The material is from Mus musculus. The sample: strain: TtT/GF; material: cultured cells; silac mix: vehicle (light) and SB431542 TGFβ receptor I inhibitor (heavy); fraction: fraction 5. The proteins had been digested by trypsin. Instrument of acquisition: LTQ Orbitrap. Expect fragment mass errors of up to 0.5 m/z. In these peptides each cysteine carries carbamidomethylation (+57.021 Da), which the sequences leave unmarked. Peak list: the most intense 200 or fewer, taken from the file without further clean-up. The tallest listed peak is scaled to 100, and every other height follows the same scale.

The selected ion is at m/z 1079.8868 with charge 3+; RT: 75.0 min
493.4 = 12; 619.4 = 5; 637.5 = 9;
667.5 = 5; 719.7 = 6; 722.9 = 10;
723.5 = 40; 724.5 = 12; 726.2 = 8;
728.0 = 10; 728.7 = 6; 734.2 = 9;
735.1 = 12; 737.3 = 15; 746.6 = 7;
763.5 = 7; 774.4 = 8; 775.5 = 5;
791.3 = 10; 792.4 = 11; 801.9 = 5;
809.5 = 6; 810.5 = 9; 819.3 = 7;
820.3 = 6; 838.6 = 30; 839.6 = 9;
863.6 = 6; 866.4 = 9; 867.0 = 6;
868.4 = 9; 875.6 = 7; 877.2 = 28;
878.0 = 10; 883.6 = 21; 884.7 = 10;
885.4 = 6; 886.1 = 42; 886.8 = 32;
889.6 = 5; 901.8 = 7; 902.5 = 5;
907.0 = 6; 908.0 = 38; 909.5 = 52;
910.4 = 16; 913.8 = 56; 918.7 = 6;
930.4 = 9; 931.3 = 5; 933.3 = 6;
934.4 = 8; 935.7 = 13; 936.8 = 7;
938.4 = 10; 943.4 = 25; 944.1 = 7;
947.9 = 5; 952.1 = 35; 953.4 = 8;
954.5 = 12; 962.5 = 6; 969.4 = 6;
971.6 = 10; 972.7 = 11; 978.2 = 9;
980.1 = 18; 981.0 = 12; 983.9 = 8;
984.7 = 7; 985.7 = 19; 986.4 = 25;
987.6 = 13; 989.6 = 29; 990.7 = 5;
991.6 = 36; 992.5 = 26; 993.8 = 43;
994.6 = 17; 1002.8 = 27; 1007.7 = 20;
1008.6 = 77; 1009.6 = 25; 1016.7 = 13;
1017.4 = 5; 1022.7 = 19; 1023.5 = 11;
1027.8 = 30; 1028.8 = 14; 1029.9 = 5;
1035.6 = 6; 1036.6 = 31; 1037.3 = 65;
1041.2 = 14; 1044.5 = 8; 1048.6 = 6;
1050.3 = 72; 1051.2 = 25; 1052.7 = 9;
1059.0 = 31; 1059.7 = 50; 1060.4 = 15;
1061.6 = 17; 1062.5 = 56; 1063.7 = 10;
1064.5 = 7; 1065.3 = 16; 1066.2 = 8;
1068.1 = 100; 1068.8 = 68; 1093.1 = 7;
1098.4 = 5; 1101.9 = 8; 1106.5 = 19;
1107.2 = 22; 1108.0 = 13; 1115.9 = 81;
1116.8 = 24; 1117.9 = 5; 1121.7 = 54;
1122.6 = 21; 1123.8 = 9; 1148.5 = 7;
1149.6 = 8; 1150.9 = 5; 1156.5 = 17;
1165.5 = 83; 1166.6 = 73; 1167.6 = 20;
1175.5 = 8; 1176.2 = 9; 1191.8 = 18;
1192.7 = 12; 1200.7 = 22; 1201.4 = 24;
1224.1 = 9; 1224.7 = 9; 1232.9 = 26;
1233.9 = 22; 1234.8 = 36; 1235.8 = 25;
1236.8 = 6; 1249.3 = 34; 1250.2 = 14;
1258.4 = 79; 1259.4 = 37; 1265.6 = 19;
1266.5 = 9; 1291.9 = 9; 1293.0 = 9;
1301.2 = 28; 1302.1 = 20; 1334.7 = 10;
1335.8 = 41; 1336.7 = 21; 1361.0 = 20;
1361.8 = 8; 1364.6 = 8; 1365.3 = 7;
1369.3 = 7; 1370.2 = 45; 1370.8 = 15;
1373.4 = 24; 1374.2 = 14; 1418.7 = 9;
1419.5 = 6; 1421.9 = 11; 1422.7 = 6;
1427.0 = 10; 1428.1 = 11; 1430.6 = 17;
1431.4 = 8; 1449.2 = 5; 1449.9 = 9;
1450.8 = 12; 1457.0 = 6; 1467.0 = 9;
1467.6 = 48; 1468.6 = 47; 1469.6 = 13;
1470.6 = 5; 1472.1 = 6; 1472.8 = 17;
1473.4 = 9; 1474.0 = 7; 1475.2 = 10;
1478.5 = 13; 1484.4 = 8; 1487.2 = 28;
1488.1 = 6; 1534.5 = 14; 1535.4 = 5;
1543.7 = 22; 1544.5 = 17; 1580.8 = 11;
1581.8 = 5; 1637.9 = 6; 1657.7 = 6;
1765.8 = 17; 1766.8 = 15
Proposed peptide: TAVIDHHNYDVSDLGQHTLIVADTENLLK[Label:13C(6)]
Match confidence: 99%
Close rivals: none found
Molecular formula: C135[13C]6H223N39O48 | Calculated monoisotopic mass: 3236.6409 Da | Precursor mass error: -0.7 ppm | Intensity explained: 38% | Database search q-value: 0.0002 | Species: Mus musculus | Neutral mass: 3236.639 Da
What each peak is:
y4	493.4
b6-H2O	619.4
b6	637.5
y6	723.5
y6 13C	724.5
b7	774.4
b7 13C	775.5
y7	838.6
y7 13C	839.6
b16^2	883.6
y16^2	886.1
y8	909.5
y8 13C	910.4
y24^3	913.8
b17^2 or y25^3	952.1
b18^2	1002.8
y9	1008.6
y9 13C	1009.6
y19^2	1036.6
b19^2	1059.0
b20^2	1115.9
y10	1121.7
y10 13C	1122.6
b10-H2O	1148.5
b21^2	1165.5
b22^2	1200.7
y22^2	1232.9
y11	1234.8
y11 13C	1235.8
b23-H2O^2	1249.3
b23^2	1258.4
b11	1265.6
b11 13C	1266.5
y23^2	1301.2
b12-H2O	1334.7
y12	1335.8
y12 13C	1336.7
y24^2	1370.2
b25^2	1373.4
b13	1467.6
b13 13C	1468.6
y13	1472.8
b14	1580.8
b14 13C	1581.8
b15	1637.9
b16	1765.8
b16 13C	1766.8